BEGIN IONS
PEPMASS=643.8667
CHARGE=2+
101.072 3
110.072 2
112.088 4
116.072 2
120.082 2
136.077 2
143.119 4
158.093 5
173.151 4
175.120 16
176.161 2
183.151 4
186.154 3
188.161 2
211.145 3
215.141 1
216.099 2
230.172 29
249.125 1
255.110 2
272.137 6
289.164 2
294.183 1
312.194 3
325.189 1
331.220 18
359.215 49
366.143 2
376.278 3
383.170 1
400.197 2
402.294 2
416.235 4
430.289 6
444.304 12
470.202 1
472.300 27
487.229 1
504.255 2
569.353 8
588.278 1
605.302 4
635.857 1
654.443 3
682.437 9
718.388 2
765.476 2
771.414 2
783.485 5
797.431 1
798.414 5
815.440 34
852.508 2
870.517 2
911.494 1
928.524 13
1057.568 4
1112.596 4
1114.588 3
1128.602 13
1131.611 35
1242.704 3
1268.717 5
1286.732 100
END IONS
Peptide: [+229.1629]-EIPITSQNR
Assignment confidence: 0.99
PTMs: a TMT 6/10/11-plex tag on the N-terminus
Formula: C52[13C]4H96N15[15N]O18
Theoretical neutral mass: 1285.7193 Da
Mass error: -0.4 ppm
Explained intensity: 77%
Organism: Cupriavidus necator
Neutral mass: 1285.719 Da
Residues whose order the peaks leave open: none
Explained peaks: precursor at 1286.732, b1 at 359.215, y7 at 815.440, whole tag at 230.172, b2 at 472.300, a1 at 331.220, y1 at 175.120, y8 at 928.524, a2 at 444.304, b4 at 682.437, b3 at 569.353, y2-NH3 at 272.137, y7-NH3 at 798.414, y1-NH3 at 158.093, b5 at 783.485, internal-IP-CO at 183.151, immonium R-NH3 at 112.088, y5 at 605.302, internal-IP at 211.145, immonium Q at 101.072, a4 at 654.443, internal-PIT at 312.194, b6 at 870.517, b6-H2O at 852.508, y4 at 504.255, b5-H2O at 765.476, internal-SQ at 216.099, y2 at 289.164, y6 at 718.388, y3-NH3 at 400.197, internal-IT at 215.141, y5-NH3 at 588.278, internal-PIT-H2O at 294.183, y4-NH3 at 487.229, y7-H2O at 797.431, y8-NH3 at 911.494

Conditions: Sample from Cupriavidus necator H16. The sample: strain: H16; material: cells. Proteolysis was carried out with trypsin. Spectrometer: Q Exactive. Charge deconvolution was applied to those fragments whose charge was readable.